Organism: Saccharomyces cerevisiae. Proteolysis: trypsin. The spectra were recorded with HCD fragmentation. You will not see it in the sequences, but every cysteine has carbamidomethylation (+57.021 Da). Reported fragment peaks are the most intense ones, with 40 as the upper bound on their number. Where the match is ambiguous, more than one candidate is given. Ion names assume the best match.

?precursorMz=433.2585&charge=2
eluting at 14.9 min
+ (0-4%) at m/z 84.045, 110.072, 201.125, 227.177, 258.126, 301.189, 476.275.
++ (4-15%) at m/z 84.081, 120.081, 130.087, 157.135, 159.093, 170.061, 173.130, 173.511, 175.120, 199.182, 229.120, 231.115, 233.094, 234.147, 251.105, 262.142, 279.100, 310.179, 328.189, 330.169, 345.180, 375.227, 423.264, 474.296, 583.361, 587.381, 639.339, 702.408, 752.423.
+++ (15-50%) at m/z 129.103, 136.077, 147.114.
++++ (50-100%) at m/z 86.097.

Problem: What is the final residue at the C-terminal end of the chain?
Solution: The residue is lysine (K).

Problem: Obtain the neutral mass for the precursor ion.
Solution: The neutral mass is 864.502 Da, from (m/z − 1.00728) × 2.

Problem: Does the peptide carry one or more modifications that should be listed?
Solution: No modification to report.

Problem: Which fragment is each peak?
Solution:
- y1 +K, 147.114
- y2 +Y, 310.179
- y3 +I, 423.264
- y5 +TD, 639.339
- y6 +L, 752.423
- b2 +IL, 227.177
- y1-H2O, 129.103
- y1-NH3, 130.087
- a2, 199.182
- internal DI-CO, 201.125
- internal DI, 229.120
- internal LTD, 330.169
- K-NH3 immonium, 84.081
- L/I immonium, 86.097
- Y immonium, 136.077

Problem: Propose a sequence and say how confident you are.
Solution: {"ILTDIYK": "very strong, 99%"}

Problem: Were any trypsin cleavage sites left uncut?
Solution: It has none.

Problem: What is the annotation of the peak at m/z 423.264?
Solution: m/z 423.264 corresponds to y3, i.e. the last 3 residues (IYK), charge 1+.

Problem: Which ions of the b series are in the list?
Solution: b2.

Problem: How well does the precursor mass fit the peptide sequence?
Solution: Theoretical m/z 433.2551; mass error +7.8 ppm.